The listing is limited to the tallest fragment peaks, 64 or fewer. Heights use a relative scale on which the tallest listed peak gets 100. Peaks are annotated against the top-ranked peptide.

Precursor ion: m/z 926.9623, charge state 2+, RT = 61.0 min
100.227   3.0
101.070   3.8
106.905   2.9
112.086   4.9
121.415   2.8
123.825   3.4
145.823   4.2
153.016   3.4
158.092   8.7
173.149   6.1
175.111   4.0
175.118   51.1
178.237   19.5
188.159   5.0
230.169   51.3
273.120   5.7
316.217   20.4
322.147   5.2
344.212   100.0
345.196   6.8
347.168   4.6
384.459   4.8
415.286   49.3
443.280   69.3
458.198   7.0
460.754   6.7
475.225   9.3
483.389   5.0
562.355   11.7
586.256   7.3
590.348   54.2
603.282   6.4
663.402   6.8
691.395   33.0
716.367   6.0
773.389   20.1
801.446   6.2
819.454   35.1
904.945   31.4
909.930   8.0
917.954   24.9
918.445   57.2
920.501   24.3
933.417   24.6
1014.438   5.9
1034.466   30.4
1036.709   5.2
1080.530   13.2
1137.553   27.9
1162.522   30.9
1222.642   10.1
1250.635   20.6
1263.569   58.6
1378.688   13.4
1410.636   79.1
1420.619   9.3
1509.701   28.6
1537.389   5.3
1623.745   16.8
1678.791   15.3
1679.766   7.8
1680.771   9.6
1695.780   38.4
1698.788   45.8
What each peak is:
* 175.118 = y1 +R
* 347.168 = y3 +GD
* 475.225 = y4 +Q
* 603.282 = y5 +Q
* 716.367 = y6 +L
* 773.389 = y7 +G
* 933.417 = y8 +C(+57.02)
* 1034.466 = y9 +T
* 1162.522 = y10 +Q
* 1263.569 = y11 +T
* 1410.636 = y12 +F
* 1509.701 = y13 +V
* 344.212 = b1 +(+229.16)-N
* 443.280 = b2 +V
* 590.348 = b3 +F
* 691.395 = b4 +T
* 819.454 = b5 +Q
* 920.501 = b6 +T
* 1080.530 = b7 +C(+57.02)
* 1137.553 = b8 +G
* 1250.635 = b9 +L
* 1378.688 = b10 +Q
* 1678.791 = b13 +QGD
* 158.092 = y1-17
* 273.120 = y2-17
* 458.198 = y4-17
* 586.256 = y5-17
* 801.446 = b5-18
* 316.217 = a1
* 415.286 = a2
* 562.355 = a3
* 663.402 = a4
* 1222.642 = a9
* 917.954 = p-18^2+
* 918.445 = p-17^2+
* 101.070 = Q immonium
* 112.086 = R-17 immonium
* 230.169 = tag ion
Matches:
1) (+229.16)-NVFTQTC(+57.02)GLQQGDR	secure
PTMs: a TMT 6/10/11-plex tag on the N-terminus and carbamidomethylation on C7 | Chemical formula: C74[13C]4H126N23[15N]O26S | Precursor error: +0.0 ppm | Explained intensity: 79% | Bonds covered: 12 of 13 | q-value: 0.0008 | Protein's organism: Felis catus | Measured neutral mass: 1851.910 Da | Peptide ends: one end was not made by the enzyme | Order not fixed by the main ion series: G12-D13

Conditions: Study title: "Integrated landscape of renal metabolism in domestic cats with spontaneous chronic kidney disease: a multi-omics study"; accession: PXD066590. Species of origin: Felis catus. Experimental condition: material: kidney cortex. Proteins were proteolysed with trypsin. Acquired on Orbitrap Fusion Lumos.